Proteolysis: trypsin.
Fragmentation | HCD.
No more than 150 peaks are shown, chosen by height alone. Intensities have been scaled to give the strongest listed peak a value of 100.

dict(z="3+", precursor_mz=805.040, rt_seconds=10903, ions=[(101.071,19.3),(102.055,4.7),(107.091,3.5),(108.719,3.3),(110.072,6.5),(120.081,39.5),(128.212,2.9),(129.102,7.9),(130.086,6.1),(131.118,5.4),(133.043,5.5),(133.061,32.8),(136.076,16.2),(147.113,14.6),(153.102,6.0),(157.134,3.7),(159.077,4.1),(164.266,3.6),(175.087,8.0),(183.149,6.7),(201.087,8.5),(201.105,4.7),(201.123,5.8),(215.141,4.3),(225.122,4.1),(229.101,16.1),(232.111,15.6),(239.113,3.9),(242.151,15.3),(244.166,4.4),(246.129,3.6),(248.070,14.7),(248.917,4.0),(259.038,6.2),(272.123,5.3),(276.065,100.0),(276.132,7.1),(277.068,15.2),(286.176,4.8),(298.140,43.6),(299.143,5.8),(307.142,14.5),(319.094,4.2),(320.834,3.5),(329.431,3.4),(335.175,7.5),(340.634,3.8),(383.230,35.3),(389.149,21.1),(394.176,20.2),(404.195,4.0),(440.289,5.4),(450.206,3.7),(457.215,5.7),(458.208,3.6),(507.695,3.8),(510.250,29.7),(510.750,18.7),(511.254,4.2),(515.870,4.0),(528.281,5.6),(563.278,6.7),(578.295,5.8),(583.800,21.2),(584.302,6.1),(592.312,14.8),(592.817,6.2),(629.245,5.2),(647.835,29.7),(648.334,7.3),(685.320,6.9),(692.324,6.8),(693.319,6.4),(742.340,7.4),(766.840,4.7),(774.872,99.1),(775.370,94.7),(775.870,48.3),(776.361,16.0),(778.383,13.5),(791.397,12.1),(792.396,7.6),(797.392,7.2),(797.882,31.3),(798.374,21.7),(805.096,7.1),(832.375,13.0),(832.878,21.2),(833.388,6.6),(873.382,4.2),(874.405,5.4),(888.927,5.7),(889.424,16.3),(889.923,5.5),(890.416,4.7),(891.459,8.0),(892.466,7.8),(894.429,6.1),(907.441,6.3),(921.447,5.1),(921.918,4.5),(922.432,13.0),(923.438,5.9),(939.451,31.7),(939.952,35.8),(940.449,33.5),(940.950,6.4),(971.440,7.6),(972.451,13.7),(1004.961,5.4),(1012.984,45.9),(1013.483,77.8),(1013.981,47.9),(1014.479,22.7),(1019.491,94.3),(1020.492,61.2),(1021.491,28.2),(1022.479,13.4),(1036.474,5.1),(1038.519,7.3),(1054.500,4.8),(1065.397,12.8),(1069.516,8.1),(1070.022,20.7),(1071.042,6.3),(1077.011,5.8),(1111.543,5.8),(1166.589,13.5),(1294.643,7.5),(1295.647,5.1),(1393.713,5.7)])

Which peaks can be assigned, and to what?
| m/z | ion |
|---|---|
| 120.08 | imm(F) |
| 129.10 | y1-H2O |
| 130.09 | y1-NH3 |
| 133.04 | imm(C(cam)) |
| 147.11 | y1 |
| 248.07 | a2 |
| 276.07 | b2 |
| 277.07 | b2 M+1 |
| 307.14 | y2 |
| 389.15 | b3 |
| 394.18 | y3 |
| 578.30 | y5 |
| 693.32 | y6 |
| 774.87 | y14²⁺ |
| 775.37 | y14²⁺ M+1 |
| 775.87 | y14²⁺ M+2 |
| 832.38 | y15²⁺ |
| 832.88 | y15²⁺ M+1 |
| 888.93 | y16²⁺ |
| 921.45 | y8 |
| 939.45 | y17²⁺ |
| 939.95 | y17²⁺ M+1 |
| 940.45 | y17²⁺ M+2 |
| 940.95 | y17²⁺ M+3 |
| 1012.98 | y18²⁺ |
| 1013.48 | y18²⁺ M+1 |
| 1013.98 | y18²⁺ M+2 |
| 1014.48 | y18²⁺ M+3 |
| 1036.47 | y9 |
| 1069.52 | y19²⁺ |

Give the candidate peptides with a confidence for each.
DC(+57.02)IFTIDPSTARDLDDALSC(+57.02)K
Probability: 99%
Also possible: -